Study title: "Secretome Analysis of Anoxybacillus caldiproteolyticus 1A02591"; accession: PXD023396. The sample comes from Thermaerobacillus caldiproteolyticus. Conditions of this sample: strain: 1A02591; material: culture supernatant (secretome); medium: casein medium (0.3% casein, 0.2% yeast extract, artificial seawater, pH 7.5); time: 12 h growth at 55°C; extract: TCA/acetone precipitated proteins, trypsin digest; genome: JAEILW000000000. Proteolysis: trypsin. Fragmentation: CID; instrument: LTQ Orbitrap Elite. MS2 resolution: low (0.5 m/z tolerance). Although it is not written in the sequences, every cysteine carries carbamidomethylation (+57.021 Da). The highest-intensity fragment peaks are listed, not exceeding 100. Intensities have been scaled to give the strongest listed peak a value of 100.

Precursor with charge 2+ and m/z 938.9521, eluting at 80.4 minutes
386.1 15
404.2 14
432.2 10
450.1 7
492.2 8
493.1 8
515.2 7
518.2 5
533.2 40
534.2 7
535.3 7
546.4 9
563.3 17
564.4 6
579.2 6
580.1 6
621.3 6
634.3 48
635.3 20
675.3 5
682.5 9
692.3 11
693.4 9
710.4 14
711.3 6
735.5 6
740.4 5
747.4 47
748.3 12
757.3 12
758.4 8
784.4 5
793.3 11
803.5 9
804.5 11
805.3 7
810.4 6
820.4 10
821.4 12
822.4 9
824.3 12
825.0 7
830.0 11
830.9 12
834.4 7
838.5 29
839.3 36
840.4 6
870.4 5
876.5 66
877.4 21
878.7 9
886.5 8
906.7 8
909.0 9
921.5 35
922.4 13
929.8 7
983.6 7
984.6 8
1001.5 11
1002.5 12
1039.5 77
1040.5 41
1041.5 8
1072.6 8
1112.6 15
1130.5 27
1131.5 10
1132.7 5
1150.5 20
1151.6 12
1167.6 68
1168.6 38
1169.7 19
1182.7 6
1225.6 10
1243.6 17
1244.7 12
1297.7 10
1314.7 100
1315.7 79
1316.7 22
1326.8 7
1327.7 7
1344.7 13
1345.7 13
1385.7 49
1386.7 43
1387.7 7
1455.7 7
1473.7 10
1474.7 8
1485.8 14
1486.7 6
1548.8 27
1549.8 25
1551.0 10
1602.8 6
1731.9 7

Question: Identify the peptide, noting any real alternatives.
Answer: LSQYAFQYELTEEQK
Estimated probability: 99%
Other contenders: -

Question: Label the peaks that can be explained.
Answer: [(404.2, "y3"), (533.2, "y4"), (634.3, "y5"), (747.4, "y6"), (876.5, "y7"), (1039.5, "y8"), (1167.6, "y9"), (1314.7, "y10"), (1385.7, "y11"), (1548.8, "y12"), (839.3, "y13 2+"), (492.2, "b4"), (563.3, "b5"), (710.4, "b6"), (838.5, "b7"), (1001.5, "b8"), (1130.5, "b9"), (1243.6, "b10"), (1344.7, "b11"), (1473.7, "b12"), (1602.8, "b13"), (515.2, "y4-H2O"), (546.4, "b5-NH3"), (692.3, "b6-H2O"), (820.4, "b7-H2O"), (821.4, "b7-NH3"), (983.6, "b8-H2O"), (1112.6, "b9-H2O"), (1225.6, "b10-H2O"), (1326.8, "b11-H2O"), (1327.7, "b11-NH3"), (1455.7, "b12-H2O"), (535.3, "a5"), (682.5, "a6"), (810.4, "a7"), (534.2, "y4 isotope"), (564.4, "b5 isotope"), (635.3, "y5 isotope"), (711.3, "b6 isotope"), (748.3, "y6 isotope"), (877.4, "y7 isotope"), (1040.5, "y8 isotope"), (1131.5, "b9 isotope"), (1168.6, "y9 isotope"), (1244.7, "b10 isotope"), (1315.7, "y10 isotope"), (1345.7, "b11 isotope"), (1386.7, "y11 isotope"), (1474.7, "b12 isotope"), (1549.8, "y12 isotope")]

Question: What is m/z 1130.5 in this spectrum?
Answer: The ion observed at m/z 1130.5 is b9. It represents the first 9 residues (LSQYAFQYE), charge 1+.